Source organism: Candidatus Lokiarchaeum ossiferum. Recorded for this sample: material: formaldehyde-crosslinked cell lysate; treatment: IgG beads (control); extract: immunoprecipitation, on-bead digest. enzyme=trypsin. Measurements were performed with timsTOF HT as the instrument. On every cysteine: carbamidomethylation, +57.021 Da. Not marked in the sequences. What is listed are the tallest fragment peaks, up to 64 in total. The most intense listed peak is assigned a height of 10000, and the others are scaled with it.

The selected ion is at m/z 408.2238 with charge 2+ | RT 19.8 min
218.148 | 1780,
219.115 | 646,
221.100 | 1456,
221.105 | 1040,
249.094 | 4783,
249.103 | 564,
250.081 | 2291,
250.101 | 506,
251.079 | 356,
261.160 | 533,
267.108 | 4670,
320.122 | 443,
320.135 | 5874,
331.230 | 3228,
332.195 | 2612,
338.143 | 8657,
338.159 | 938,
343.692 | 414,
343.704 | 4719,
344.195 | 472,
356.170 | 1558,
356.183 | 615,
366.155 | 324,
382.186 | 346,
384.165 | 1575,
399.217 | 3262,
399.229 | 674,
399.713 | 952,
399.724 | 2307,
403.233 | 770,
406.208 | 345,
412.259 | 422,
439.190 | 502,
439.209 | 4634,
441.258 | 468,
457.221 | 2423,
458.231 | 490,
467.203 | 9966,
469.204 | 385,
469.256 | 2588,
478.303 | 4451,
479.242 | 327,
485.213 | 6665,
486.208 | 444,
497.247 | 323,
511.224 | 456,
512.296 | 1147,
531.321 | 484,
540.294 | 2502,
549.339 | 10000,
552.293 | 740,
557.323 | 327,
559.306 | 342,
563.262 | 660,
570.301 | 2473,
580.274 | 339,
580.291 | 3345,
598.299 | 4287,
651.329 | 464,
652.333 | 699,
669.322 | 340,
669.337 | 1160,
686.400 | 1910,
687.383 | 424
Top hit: EHAFLAK
Match confidence: 0.99
Formula: C38H58N10O10
Precursor mass error: -0.8 ppm
Matched intensity: 75%
Cleavages seen: 6 of 6
Protein's organism: Candidatus Lokiarchaeum
Order not shown by the fragments: none
Identified fragments:
218.148 | 1780 y2,
219.115 | 646 int(AF),
221.100 | 1456 unassigned,
221.105 | 1040 unassigned,
249.094 | 4783 b2-H2O,
249.103 | 564 unassigned,
250.081 | 2291 unassigned,
250.101 | 506 unassigned,
251.079 | 356 unassigned,
261.160 | 533 int(FL),
267.108 | 4670 b2,
320.122 | 443 unassigned,
320.135 | 5874 b3-H2O,
331.230 | 3228 y3,
332.195 | 2612 int(AFL),
338.143 | 8657 b3,
338.159 | 938 unassigned,
343.692 | 414 unassigned,
343.704 | 4719 y6^2,
344.195 | 472 unassigned,
356.170 | 1558 int(HAF),
356.183 | 615 unassigned,
366.155 | 324 unassigned,
382.186 | 346 unassigned,
384.165 | 1575 unassigned,
399.217 | 3262 precursor-H2O^2,
399.229 | 674 unassigned,
399.713 | 952 precursor-NH3^2,
399.724 | 2307 unassigned,
403.233 | 770 int(AFLA),
406.208 | 345 unassigned,
412.259 | 422 unassigned,
439.190 | 502 unassigned,
439.209 | 4634 unassigned,
441.258 | 468 unassigned,
457.221 | 2423 a4,
458.231 | 490 unassigned,
467.203 | 9966 b4-H2O,
469.204 | 385 unassigned,
469.256 | 2588 int(HAFL),
478.303 | 4451 y4,
479.242 | 327 unassigned,
485.213 | 6665 b4,
486.208 | 444 unassigned,
497.247 | 323 unassigned,
511.224 | 456 unassigned,
512.296 | 1147 unassigned,
531.321 | 484 unassigned,
540.294 | 2502 unassigned,
549.339 | 10000 y5,
552.293 | 740 unassigned,
557.323 | 327 unassigned,
559.306 | 342 unassigned,
563.262 | 660 unassigned,
570.301 | 2473 a5,
580.274 | 339 unassigned,
580.291 | 3345 b5-H2O,
598.299 | 4287 b5,
651.329 | 464 b6-H2O,
652.333 | 699 unassigned,
669.322 | 340 unassigned,
669.337 | 1160 b6,
686.400 | 1910 y6,
687.383 | 424 unassigned